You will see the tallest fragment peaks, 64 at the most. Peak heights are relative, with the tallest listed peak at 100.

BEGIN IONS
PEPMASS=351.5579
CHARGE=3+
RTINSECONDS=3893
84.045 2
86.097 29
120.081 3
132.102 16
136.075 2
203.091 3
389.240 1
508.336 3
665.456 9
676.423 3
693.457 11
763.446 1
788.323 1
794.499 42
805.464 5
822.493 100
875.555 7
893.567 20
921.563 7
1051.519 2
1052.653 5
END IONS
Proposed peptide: RVRIPAEVL, highly likely, 90%
PTMs: none
Calculated mass: 1051.6502 Da
Error: +1.6 ppm
Source protein: Mannose-1-phosphate guanylyltransferase regulatory subunit alpha (GMPPA, Q96IJ6)
Residues: 390-398
Precursor neutral mass: 1051.652 Da
Stretches of unproven order: R1-A6
Marked peaks:
m/z 822.493: b7+
m/z 794.499: a7+
m/z 86.097: Imm-L/I
m/z 893.567: a8+
m/z 132.102: y1+
m/z 693.457: b6+
m/z 665.456: a6+
m/z 921.563: b8+
m/z 1052.653: parent+
m/z 805.464: b7-NH3+
m/z 508.336: b4-NH3+
m/z 676.423: b6-NH3+
m/z 120.081: b2-NH3++
m/z 84.045: Imm-E-H2O

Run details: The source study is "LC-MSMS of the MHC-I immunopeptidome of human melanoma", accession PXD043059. Species: Homo sapiens. Data were acquired on peptides that had not been treated with a protease. Run on orbitrap.